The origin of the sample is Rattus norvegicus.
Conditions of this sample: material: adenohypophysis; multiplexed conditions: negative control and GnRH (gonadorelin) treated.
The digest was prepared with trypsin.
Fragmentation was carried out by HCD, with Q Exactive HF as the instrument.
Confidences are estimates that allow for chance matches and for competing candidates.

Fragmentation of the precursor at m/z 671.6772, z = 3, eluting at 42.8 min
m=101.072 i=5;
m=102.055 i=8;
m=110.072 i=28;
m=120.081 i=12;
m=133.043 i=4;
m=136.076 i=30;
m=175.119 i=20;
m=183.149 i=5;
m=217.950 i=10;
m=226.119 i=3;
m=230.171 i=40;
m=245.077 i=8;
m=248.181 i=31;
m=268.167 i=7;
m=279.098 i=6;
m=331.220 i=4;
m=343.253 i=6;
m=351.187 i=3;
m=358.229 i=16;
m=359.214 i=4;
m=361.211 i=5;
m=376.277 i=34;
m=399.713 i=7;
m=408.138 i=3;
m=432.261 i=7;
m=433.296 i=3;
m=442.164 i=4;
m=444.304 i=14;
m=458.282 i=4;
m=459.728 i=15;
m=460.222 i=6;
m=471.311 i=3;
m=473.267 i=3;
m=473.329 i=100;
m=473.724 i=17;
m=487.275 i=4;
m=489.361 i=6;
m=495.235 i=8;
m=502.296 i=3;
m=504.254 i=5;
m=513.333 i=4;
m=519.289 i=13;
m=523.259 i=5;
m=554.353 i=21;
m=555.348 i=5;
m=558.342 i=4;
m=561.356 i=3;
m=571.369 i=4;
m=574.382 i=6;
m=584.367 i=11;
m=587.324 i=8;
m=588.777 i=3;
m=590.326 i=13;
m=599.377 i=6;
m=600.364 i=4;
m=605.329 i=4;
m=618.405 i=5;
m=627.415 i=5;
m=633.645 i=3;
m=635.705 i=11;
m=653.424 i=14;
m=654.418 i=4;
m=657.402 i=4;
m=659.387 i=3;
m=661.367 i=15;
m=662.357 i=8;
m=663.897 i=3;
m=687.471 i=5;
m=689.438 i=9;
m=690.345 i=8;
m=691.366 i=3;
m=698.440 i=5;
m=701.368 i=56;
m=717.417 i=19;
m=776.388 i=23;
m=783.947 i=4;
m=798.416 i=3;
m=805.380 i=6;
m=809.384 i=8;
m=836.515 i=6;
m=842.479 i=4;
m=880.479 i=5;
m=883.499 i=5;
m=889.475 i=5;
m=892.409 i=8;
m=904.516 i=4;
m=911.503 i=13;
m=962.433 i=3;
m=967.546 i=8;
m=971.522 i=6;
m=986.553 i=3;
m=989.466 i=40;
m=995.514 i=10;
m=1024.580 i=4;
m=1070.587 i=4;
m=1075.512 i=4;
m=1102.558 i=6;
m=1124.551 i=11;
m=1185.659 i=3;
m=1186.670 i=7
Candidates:
  (+229.16)-QPVYYDELDAASGSLR - secure, 99%
Modifications: a TMT 6/10/11-plex tag on the N-terminus; Calculated monoisotopic mass: 2012.0054 Da; Explained intensity: 27%; Bonds covered: 12 of 15; From protein: Pleckstrin homology domain containing A6 (Plekha6, A0A8I6AI30); Organism: Rattus norvegicus; Observed mass: 2012.010 Da
Fragment assignments: 175.119 = y1+ +R, 432.261 = y4+ +GSL, 519.289 = y5+ +S, 590.326 = y6+ +A, 661.367 = y7+ +A, 776.388 = y8+ +D, 889.475 = y9+ +L, 358.229 = b1+ +(+229.16)-Q, 554.353 = b3+ +PV, 717.417 = b4+ +Y, 880.479 = b5+ +Y, 995.514 = b6+ +D, 1124.551 = b7+ +E, 408.138 = YDE internal, 442.164 = YYD internal, 523.259 = PVYY internal, 101.072 = imm. Q, 102.055 = imm. E, 136.076 = imm. Y, 230.171 = whole tag
Another precursor seems to contribute: (+229.16)-QEILEEVVR, 2+, precursor 672.39. Ions: 487.275 = b2+, 502.296 = y4+, 842.479 = b5+, 971.522 = b6+, 986.553 = y8+